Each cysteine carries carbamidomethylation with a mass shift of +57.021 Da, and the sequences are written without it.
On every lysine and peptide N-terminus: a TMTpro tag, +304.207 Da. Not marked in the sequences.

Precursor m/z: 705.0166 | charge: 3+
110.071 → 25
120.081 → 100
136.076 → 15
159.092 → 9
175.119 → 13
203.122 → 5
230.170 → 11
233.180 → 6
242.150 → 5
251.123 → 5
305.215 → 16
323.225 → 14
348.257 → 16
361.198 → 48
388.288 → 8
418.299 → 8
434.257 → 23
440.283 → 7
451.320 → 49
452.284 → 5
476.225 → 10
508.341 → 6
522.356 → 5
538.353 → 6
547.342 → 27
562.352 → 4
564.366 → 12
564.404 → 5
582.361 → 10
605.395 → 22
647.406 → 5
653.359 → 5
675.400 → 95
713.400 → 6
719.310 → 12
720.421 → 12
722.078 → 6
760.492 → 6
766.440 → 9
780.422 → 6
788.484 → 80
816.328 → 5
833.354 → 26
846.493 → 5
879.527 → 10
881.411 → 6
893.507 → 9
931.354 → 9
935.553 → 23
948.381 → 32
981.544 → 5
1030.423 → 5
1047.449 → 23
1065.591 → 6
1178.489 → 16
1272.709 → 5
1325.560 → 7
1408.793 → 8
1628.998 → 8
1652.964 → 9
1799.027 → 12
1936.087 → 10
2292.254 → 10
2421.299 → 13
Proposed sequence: EIQLFMVDNGADDWR
ID confidence: 99%
Modified residues: only the fixed ones
Elemental formula: C87[13C]7H142N22[15N]2O29S
Calculated monoisotopic mass: 2112.0271 Da
Precursor mass error: +0.4 ppm
Protein match: Small conductance calcium-activated potassium channel protein 2 (Kcnn2, P70604)
Residues whose order the peaks leave open: G10-D12
Assignments: 120.081 is F immonium, 159.092 is W immonium, 175.119 is y1, 242.150 is int(IQ), 305.215 is whole tag, 361.198 is y2, 434.257 is b1, 476.225 is y3, 547.342 is b2, 647.406 is a3, 675.400 is b3, 719.310 is y6, 760.492 is a4, 788.484 is b4, 816.328 is y7-NH3, 833.354 is y7, 931.354 is y8-NH3, 935.553 is b5, 948.381 is y8, 1030.423 is y9-NH3, 1047.449 is y9, 1178.489 is y10, 1325.560 is y11

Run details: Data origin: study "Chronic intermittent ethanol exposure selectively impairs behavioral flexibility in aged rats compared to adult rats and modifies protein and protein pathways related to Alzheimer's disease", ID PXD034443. The sample under study is from Rattus norvegicus. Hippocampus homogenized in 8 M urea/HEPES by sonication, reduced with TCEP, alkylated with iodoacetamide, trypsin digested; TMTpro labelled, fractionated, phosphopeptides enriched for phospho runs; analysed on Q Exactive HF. Conditions of this sample: material: hippocampus; time: aged (70 weeks old at start); tmt mix: ethanol gavage and water gavage rats; fraction: 23. Proteins were subjected to digestion with trypsin. The instrument was Q Exactive HF.